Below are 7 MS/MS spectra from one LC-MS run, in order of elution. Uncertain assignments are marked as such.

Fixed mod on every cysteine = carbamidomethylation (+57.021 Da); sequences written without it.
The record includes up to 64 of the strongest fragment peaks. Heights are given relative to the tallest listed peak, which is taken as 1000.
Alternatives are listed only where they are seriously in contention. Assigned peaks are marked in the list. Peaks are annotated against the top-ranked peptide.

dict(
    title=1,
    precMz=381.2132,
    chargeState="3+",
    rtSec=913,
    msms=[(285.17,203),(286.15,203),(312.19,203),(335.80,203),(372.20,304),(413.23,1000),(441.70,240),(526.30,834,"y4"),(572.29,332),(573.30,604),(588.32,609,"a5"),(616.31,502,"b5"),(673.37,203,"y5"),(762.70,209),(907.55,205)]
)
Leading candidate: SRQPFLTHR 99%
Modifications: none; Error: +2.2 ppm; Cleavages seen: 2 of 8; Species: Mus musculus

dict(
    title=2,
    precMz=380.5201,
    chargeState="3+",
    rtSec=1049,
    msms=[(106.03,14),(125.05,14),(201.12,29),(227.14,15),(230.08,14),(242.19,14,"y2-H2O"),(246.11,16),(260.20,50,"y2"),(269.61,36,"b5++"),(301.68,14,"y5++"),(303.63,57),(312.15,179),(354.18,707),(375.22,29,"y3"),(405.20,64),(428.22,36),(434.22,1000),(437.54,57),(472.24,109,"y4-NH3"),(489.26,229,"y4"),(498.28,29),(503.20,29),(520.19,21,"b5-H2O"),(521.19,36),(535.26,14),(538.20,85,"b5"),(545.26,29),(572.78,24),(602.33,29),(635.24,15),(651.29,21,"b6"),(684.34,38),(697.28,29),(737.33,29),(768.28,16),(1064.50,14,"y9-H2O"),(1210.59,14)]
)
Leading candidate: GNHNDLNDLK 90%
Modifications: none; Error: +1.6 ppm; Cleavages seen: 4 of 9; Species: Mus musculus

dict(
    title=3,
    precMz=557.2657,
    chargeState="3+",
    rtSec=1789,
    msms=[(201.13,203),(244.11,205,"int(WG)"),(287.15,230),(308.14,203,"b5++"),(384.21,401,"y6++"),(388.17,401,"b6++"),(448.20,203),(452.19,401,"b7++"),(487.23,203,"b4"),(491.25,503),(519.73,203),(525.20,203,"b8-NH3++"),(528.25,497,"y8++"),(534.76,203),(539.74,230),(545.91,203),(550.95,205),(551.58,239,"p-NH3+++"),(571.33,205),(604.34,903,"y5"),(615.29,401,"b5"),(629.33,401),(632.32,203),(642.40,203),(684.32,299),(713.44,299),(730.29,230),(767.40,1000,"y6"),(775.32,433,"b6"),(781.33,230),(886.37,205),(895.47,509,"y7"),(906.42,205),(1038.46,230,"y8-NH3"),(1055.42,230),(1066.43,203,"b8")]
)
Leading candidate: TRDNQCQYIWGTK 90%
Modifications: only the fixed ones; Error: +4.4 ppm; Cleavages seen: 5 of 12; Species: Mus musculus

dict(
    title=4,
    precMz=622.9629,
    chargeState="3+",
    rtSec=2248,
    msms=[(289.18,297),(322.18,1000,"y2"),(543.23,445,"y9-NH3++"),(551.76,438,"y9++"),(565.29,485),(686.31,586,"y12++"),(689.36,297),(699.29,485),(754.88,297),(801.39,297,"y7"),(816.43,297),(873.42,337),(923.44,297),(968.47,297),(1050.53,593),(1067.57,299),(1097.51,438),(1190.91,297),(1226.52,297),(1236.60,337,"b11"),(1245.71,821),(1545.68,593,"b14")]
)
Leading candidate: VVCHPTAWDLGHGDFR 90%
Modifications: only the fixed ones; Error: +2.0 ppm; Cleavages seen: 5 of 15; Species: Mus musculus

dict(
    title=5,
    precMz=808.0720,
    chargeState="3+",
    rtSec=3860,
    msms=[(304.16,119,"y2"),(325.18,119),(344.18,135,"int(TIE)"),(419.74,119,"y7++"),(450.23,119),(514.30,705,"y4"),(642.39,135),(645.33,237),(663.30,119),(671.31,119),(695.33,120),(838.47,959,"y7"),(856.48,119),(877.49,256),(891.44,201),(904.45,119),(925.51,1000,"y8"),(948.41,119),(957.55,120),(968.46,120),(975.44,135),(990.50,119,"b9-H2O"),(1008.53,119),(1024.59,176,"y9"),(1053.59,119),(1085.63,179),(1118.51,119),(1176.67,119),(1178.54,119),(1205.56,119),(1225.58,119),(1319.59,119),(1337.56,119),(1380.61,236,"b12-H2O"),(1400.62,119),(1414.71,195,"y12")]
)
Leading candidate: VFVGEDFTIECTVSPVQPLER 90%
Modifications: only the fixed ones; Error: +2.3 ppm; Cleavages seen: 6 of 20; Species: Mus musculus

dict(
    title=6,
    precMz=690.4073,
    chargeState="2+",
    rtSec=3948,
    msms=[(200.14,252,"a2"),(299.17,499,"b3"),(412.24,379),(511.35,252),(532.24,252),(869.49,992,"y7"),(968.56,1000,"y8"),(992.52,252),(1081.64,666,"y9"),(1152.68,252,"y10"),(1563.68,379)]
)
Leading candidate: NLAIVWAPNLLR 45% / NLALVWAPNLLR 45%

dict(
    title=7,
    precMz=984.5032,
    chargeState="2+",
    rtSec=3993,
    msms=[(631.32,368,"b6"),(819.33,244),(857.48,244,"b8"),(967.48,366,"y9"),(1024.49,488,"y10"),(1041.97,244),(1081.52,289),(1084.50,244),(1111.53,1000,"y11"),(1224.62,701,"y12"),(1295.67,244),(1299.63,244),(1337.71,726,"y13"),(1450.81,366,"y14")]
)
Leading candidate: SGEPFIILSGGLSYDTVGR 90%
Modifications: none; Error: -4.1 ppm; Cleavages seen: 6 of 18; Species: Mus musculus

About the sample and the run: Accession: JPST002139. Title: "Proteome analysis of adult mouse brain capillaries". The sample derives from Mus musculus. Recorded for this sample: time: adult. Proteins were proteolysed with trypsin. For these measurements the instrument was TripleTOF 5600.